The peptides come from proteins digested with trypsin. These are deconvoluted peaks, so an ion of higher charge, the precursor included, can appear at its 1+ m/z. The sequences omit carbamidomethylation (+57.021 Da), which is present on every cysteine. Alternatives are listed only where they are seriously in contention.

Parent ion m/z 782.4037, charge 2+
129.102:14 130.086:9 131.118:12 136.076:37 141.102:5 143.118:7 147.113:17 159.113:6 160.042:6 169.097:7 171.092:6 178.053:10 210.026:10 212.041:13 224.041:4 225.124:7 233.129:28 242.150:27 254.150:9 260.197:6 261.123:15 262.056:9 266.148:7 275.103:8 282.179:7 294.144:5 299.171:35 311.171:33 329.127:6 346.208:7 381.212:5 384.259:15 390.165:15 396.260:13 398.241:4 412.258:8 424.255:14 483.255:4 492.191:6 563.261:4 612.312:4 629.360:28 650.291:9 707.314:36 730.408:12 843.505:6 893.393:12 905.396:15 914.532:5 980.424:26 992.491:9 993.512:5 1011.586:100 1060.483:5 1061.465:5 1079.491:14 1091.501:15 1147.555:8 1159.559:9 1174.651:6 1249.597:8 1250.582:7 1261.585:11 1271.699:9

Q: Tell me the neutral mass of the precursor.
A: 1562.793 Da, found by subtracting 1.00728 from the m/z and multiplying the difference by 2.

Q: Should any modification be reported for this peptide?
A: Affirmative: acetylation on the N-terminus.

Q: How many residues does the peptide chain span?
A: Residues: 13.

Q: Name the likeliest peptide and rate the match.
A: [Acetyl]-SYPYPALTPEQKK
Probability correct: 99%

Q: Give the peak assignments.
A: y(1)-H2O = 129.102 | y(1)-NH3 = 130.086 | imm(Y) = 136.076 | y(1) = 147.113 | b(2)-H2O = 275.103 | PAL internal = 282.179 | b(3) = 390.165 | PEQK internal = 483.255 | y(5) = 629.360 | b(5) = 650.291 | y(6) = 730.408 | y(7) = 843.505 | y(8) = 914.532 | y(9) = 1011.586 | y(10) = 1174.651 | y(11) = 1271.699

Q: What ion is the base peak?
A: The peak at m/z 1011.586 comes from y(9), that is, the last 9 residues (PALTPEQKK), charge 1+.

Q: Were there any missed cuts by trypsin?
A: The missed-cleavage count is 1, with no cut after K12.